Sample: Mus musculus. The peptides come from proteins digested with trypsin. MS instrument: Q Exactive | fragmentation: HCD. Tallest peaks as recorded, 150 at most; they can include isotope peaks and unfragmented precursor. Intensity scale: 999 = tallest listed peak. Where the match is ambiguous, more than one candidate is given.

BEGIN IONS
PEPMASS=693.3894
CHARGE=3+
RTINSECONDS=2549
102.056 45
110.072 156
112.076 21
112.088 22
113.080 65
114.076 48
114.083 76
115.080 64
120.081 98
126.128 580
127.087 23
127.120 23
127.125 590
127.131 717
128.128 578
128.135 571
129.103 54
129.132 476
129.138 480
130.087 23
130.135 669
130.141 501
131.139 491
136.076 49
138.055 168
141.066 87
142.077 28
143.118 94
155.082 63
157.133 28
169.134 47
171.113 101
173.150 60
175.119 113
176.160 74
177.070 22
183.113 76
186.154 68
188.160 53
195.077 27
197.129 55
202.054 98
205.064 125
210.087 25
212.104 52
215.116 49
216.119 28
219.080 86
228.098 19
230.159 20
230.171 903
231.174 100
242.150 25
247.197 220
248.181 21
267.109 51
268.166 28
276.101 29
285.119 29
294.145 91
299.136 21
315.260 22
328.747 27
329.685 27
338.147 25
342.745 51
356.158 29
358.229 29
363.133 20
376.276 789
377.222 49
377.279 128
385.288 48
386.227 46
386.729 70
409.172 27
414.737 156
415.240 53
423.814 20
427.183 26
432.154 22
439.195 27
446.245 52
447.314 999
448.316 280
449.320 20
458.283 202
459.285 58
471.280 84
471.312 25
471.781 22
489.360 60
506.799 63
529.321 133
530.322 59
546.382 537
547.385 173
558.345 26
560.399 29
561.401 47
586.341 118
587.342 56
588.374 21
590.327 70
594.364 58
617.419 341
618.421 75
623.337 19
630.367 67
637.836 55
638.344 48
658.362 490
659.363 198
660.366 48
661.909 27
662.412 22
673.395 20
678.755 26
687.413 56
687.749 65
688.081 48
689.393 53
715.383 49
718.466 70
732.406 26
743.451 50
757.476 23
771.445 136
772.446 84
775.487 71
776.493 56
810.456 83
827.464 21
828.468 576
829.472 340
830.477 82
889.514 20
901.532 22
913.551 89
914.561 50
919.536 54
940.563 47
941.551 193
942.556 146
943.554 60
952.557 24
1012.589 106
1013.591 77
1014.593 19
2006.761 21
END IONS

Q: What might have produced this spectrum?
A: [+229.1629]-K[+100.0160]AEIGIAM[+15.9949]GSGTAVAK[+229.1629] [very likely, 90%]

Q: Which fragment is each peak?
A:
  102.06 Imm-E
  126.13 reporter
  127.12 reporter
  127.13 reporter
  127.13 reporter
  128.13 reporter
  128.14 reporter
  129.13 reporter
  129.14 reporter
  130.14 reporter
  130.14 reporter
  131.14 reporter
  143.12 int. IG-CO
  171.11 int. IG
  177.07 int. M[+15.9949]G-CO
  205.06 int. M[+15.9949]G
  219.08 int. AM[+15.9949]
  230.17 tag ion
  231.17 tag ion iso1
  242.15 int. GIA
  276.10 int. AM[+15.9949]G
  329.69 b3++
  363.13 int. AM[+15.9949]GS
  376.28 y1
  377.22 b4-H2O++
  377.28 y1 iso1
  386.23 b4++
  414.74 b5++
  415.24 b5++ iso1
  447.31 y2
  448.32 y2 iso1
  449.32 y2 iso2
  458.28 b1
  459.29 b1 iso1
  471.28 b6++
  471.78 b6++ iso1
  506.80 b7++
  529.32 b2
  530.32 b2 iso1
  546.38 y3
  547.39 y3 iso1
  617.42 y4
  618.42 y4 iso1
  630.37 a3
  658.36 b3
  659.36 b3 iso1
  660.37 b3 iso2
  718.47 y5
  743.45 a4
  757.48 y6-H2O
  771.45 b4
  772.45 b4 iso1
  775.49 y6
  776.49 y6 iso1
  810.46 b5-H2O
  828.47 b5
  829.47 b5 iso1
  830.48 b5 iso2
  901.53 y8-H2O
  913.55 a6
  914.56 a6 iso1
  919.54 y8
  941.55 b6
  942.56 b6 iso1
  943.55 b6 iso2
  1012.59 b7
  1013.59 b7 iso1
  1014.59 b7 iso2

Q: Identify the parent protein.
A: Sarcoplasmic/endoplasmic reticulum calcium ATPase 1 (Atp2a1, Q8R429), residues 713 to 728 (other genes whose proteins hold it: 1).

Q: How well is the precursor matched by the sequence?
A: The calculated m/z comes out at 693.3904, for an error of -1.5 ppm.

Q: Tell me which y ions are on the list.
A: y1, y2, y3, y4, y5, y6 and y8.